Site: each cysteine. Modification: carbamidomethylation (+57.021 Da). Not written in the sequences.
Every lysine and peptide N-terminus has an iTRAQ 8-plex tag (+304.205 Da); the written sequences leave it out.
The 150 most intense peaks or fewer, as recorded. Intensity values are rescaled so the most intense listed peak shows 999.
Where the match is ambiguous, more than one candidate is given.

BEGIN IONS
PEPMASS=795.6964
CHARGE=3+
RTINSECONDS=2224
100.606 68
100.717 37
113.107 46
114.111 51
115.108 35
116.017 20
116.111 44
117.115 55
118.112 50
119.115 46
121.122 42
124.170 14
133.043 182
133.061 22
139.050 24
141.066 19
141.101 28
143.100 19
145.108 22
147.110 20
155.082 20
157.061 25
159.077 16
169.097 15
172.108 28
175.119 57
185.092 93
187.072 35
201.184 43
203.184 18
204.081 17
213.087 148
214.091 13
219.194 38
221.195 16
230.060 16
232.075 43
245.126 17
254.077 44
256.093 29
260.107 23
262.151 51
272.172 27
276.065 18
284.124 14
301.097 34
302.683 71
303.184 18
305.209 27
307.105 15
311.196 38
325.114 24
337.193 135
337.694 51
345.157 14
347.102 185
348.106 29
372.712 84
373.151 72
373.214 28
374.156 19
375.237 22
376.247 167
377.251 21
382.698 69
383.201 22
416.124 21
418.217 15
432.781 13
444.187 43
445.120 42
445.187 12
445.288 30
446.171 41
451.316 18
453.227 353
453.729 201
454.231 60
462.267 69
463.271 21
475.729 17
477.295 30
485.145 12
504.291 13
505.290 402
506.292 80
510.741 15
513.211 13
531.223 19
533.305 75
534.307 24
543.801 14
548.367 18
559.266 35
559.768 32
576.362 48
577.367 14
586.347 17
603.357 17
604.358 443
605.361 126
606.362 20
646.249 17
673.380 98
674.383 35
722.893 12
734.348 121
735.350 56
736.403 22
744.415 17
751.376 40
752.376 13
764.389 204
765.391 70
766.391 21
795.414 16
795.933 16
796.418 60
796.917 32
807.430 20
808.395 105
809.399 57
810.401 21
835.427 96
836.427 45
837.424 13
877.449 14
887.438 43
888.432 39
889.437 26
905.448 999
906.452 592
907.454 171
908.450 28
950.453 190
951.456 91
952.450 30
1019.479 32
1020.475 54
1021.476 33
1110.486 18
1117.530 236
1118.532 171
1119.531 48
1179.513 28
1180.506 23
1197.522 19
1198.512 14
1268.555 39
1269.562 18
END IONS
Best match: AEVCADCSAPDPGW(+31.99)ASISR - fairly confident, 90%
Modified residues: dioxidation on W14 | Chemical formula: C91[13C]7H153N28[15N]O36S2 | Calculated mass: 2384.0680 Da | Matched intensity: 82% | From protein: ARF GTPase-activating protein GIT1 (Git1, Q9Z272) | Protein positions: 8-26 | Observed mass: 2384.067 Da | Order taken from the database: none
Marked peaks: 905.448 (y8), 906.452 (y8 iso1), 604.358 (b3), 505.290 (b2), 453.227 (y8(2+)), 1117.530 (y10), 764.389 (b4), 453.729 (y8(2+) iso1), 950.453 (b6), 347.102 (internal CAD), 133.043 (imm. C(cam)), 1118.532 (y10 iso1), 907.454 (y8 iso2), 376.247 (b1), 213.087 (internal PD), 605.361 (b3 iso1), 734.348 (y6-17), 808.395 (y7), 835.427 (b5), 185.092 (internal PD-28), 951.456 (b6 iso1), 506.292 (b2 iso1), 533.305 (y5), 373.151 (internal PGW(+31.99)), 765.391 (b4 iso1), 462.267 (y4), 454.231 (y8(2+) iso2), 809.399 (y7 iso1), 175.119 (y1), 735.350 (y6-17 iso1), 117.115 (reporter ion), 1020.475 (y9), 262.151 (y2), 114.111 (reporter ion), 118.112 (reporter ion), 1119.531 (y10 iso2), 576.362 (a3), 113.107 (reporter ion), 119.115 (reporter ion), 836.427 (b5 iso1), 116.111 (reporter ion), 887.438 (y8-18), 232.075 (internal CA), 444.187 (internal PGW(+31.99)A), 121.122 (reporter ion), 446.171 (internal VCAD), 751.376 (y6), 1268.555 (b9), 888.432 (y8-18 iso1), 187.072 (internal AD), 559.266 (y10(2+)), 115.108 (reporter ion), 1021.476 (y9 iso1), 559.768 (y10(2+) iso1), 952.450 (b6 iso2), 477.295 (a2), 348.106 (internal CAD iso1), 1179.513 (b8-18), 908.450 (y8 iso3), 141.101 (internal AP-28), 305.209 (tag ion), 889.437 (y8-18 iso2), 534.307 (y5 iso1), 1180.506 (b8-18 iso1), 260.107 (internal VC), 375.237 (y3), 736.403 (a4), 810.401 (y7 iso2), 377.251 (b1 iso1), 766.391 (b4 iso2), 463.271 (y4 iso1), 606.362 (b3 iso2), 807.430 (a5), 155.082 (internal PG), 531.223 (internal PGW(+31.99)AS), 141.066 (internal SA-18), 1197.522 (b8), 374.156 (internal PGW(+31.99) iso1), 1110.486 (b7), 276.065 (internal DC), 1269.562 (b9 iso1), 204.081 (internal CA-28), 586.347 (b3-18), 245.126 (y2-17), 159.077 (internal SA), 510.741 (y9(2+)), 169.097 (internal AP), 1198.512 (b8 iso1), 284.124 (internal APD), 577.367 (a3 iso1), 752.376 (y6 iso1), 837.424 (b5 iso2), 214.091 (internal PD iso1), 445.187 (internal PGW(+31.99)A iso1)

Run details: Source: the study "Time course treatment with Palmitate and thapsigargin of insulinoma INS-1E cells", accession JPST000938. Biological source: Rattus rattus. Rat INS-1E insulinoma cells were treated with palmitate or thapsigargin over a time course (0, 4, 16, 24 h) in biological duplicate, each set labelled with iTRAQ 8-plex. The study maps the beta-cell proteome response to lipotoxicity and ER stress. Conditions of this sample: material: INS-1E insulinoma cells; strain: INS-1E. The digest was prepared with trypsin. How were the spectra acquired? On LTQ Orbitrap Velos, using HCD.